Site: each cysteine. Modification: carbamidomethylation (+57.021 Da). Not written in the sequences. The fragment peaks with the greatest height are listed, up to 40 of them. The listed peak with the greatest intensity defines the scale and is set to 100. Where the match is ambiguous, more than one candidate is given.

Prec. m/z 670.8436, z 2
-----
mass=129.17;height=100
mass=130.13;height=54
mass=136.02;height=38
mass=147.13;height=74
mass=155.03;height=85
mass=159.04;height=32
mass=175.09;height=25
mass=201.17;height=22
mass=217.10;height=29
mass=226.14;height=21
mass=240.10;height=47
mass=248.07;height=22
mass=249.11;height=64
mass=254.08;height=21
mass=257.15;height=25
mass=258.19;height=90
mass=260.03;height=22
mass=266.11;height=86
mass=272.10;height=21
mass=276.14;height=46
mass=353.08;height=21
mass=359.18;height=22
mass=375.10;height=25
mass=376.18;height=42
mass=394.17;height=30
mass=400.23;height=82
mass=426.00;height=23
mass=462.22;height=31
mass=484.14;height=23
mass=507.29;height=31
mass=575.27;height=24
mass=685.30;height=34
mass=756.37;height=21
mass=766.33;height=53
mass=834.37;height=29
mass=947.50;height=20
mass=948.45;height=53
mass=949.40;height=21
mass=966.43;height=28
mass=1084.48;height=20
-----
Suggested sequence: HQQLSGDLSVEK, 0.99
Modifications: none
Formula: C56H93N17O21
Calculated mass: 1339.6732 Da
Error: -0.4 ppm
Explained intensity: 49%
Bonds covered: 8 of 11
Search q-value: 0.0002
Order not shown by the fragments: H1-Q2, S5-D7
Labelled peaks:
| m/z | ion |
|---|---|
| 129.17 | y1-H2O |
| 266.11 | b2 |
| 147.13 | y1 |
| 249.11 | b2-NH3 |
| 766.33 | b7 |
| 948.45 | b9-H2O |
| 276.14 | y2 |
| 376.18 | b3-H2O |
| 462.22 | y4 |
| 507.29 | b4 |
| 394.17 | b3 |
| 834.37 | y8 |
| 966.43 | b9 |
| 375.10 | y3 |
| 575.27 | y5 |
| 248.07 | b2-H2O |
| 947.50 | y9 |

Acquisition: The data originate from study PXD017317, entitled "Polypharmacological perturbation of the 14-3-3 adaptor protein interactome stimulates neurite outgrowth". Sample: Rattus norvegicus. Proteins were cut into peptides with trypsin. Recorded on Orbitrap Fusion. Expect fragment mass errors of up to 0.5 m/z.